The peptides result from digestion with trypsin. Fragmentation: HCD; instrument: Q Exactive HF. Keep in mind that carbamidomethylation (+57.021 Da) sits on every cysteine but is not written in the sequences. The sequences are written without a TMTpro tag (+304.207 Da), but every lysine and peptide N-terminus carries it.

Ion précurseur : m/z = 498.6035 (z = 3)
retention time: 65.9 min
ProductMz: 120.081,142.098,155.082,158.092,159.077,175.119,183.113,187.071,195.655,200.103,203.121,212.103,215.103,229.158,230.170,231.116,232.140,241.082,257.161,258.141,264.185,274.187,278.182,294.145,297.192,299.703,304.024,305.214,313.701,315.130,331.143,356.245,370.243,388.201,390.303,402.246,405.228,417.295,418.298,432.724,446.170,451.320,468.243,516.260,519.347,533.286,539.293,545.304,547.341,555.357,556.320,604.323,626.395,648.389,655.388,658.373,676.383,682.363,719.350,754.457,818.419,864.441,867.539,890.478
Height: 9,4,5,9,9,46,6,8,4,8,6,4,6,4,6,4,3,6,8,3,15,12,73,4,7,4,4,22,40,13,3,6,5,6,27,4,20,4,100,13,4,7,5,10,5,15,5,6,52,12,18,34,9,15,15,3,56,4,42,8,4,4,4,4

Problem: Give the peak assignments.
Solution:
* 175.119 = y1 +R
* 274.187 = y2 +V
* 405.228 = y3 +M
* 533.286 = y4 +Q
* 604.323 = y5 +A
* 719.350 = y6 +D
* 818.419 = y7 +V
* 418.298 = b1 +I
* 547.341 = b2 +E
* 676.383 = b3 +E
* 890.478 = b5 +VD
* 158.092 = y1-NH3
* 257.161 = y2-NH3
* 388.201 = y3-NH3
* 516.260 = y4-NH3
* 658.373 = b3-H2O
* 390.303 = a1
* 519.347 = a2
* 648.389 = a3
* 159.077 = int. DA-CO
* 187.071 = int. DA
* 200.103 = int. AQ
* 203.121 = int. MV-CO
* 215.103 = int. VD
* 231.116 = int. MV
* 315.130 = int. DAQ
* 331.143 = int. AQM
* 446.170 = int. DAQM
* 305.214 = cleaved tag

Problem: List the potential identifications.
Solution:
* IEEVDAQMVR (confident, 99%)

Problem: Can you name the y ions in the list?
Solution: y1, y2, y3, y4, y5, y6 and y7.